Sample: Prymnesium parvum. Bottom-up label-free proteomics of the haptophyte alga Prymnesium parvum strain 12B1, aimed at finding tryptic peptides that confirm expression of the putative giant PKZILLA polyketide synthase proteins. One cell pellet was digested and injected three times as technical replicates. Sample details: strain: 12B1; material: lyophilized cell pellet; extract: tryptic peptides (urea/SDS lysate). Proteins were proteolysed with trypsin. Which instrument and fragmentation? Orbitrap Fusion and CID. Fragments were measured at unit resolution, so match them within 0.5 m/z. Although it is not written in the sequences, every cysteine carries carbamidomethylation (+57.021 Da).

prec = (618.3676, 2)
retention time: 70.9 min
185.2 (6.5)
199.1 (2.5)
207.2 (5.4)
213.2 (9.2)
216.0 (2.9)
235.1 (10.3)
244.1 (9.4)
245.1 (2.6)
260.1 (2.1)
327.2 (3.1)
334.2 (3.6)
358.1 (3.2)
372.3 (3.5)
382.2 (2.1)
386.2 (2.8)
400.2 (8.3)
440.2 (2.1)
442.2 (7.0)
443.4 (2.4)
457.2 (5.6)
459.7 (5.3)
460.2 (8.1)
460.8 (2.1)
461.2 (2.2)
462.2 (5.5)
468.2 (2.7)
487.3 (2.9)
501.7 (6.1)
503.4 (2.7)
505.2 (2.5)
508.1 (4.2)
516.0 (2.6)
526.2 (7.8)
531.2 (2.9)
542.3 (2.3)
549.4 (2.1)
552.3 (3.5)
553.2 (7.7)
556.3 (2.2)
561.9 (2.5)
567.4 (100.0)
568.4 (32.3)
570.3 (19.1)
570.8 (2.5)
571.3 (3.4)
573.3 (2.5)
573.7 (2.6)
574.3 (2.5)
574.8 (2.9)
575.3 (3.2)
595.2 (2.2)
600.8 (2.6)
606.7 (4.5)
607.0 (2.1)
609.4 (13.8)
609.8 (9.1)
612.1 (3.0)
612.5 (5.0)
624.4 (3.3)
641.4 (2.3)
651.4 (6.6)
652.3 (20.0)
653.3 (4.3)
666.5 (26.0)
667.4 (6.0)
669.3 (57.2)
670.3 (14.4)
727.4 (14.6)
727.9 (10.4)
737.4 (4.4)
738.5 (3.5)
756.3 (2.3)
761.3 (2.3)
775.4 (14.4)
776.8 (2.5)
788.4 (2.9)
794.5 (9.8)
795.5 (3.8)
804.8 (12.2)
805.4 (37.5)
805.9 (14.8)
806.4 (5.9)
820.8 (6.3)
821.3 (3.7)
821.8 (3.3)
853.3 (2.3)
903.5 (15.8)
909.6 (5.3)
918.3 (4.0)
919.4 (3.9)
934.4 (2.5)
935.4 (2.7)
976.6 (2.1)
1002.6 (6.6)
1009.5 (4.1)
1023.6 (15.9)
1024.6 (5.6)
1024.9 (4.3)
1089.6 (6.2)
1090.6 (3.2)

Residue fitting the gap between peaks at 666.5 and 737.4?
Gap of 70.9 observed, consistent with residue mass 71.0 for alanine (A).

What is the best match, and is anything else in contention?
IVNDGAVPPLIK
Reliability: confident

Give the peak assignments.
567.4 y5, 669.3 b7, 568.4 y5 13C, 666.5 y6, 652.3 b7-NH3, 570.3 b6, 1023.6 y10, 670.3 b7 13C, 609.4 prec-H2O^2, 794.5 y8, 213.2 b2, 553.2 b6-NH3, 442.2 b4, 651.4 b7-H2O, 185.2 a2, 1089.6 b11, 667.4 y6 13C, 1024.6 y10 13C, 909.6 y9, 737.4 y7, 653.3 b7-NH3 13C, 795.5 y8 13C, 552.3 b6-H2O, 1090.6 b11 13C, 327.2 b3, 443.4 b4 13C, 976.6 b10, 260.1 y2, 549.4 y5-H2O